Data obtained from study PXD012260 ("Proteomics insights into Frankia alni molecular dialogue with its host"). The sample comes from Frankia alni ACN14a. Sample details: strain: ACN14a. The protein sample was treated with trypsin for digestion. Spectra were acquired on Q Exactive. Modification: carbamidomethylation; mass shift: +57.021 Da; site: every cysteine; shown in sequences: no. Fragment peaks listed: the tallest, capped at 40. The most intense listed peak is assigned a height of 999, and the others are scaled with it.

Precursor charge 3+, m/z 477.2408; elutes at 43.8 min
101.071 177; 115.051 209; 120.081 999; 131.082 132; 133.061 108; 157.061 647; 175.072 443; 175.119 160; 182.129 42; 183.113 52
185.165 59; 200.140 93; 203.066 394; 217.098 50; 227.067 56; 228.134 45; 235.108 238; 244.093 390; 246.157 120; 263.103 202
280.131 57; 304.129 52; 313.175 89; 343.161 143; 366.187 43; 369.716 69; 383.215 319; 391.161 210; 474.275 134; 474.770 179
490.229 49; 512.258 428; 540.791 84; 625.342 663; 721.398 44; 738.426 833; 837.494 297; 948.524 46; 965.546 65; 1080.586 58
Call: SDFDQVLLEHAR
Confidence: 0.99
Modified residues: none | Error: +0.6 ppm | Explained intensity: 83% | Bonds covered: 10 of 11 | Species: Frankia alni | Measured neutral mass: 1428.701 Da | Order not shown by the fragments: S1-D2
Peak identities:
101.071 177 = imm(Q); 115.051 209 = ?; 120.081 999 = imm(F); 131.082 132 = ?; 133.061 108 = ?; 157.061 647 = ?; 175.072 443 = a2; 175.119 160 = y1; 182.129 42 = ?; 183.113 52 = ?
185.165 59 = ?; 200.140 93 = int. QV-28; 203.066 394 = b2; 217.098 50 = ?; 227.067 56 = ?; 228.134 45 = int. QV; 235.108 238 = int. DF-28; 244.093 390 = int. DQ; 246.157 120 = y2; 263.103 202 = int. DF
280.131 57 = ?; 304.129 52 = ?; 313.175 89 = y5(2+); 343.161 143 = int. DQV; 366.187 43 = y3-17; 369.716 69 = y6(2+); 383.215 319 = y3; 391.161 210 = int. FDQ; 474.275 134 = y8-18(2+); 474.770 179 = y8-17(2+)
490.229 49 = int. FDQV; 512.258 428 = y4; 540.791 84 = y9(2+); 625.342 663 = y5; 721.398 44 = y6-17; 738.426 833 = y6; 837.494 297 = y7; 948.524 46 = y8-17; 965.546 65 = y8; 1080.586 58 = y9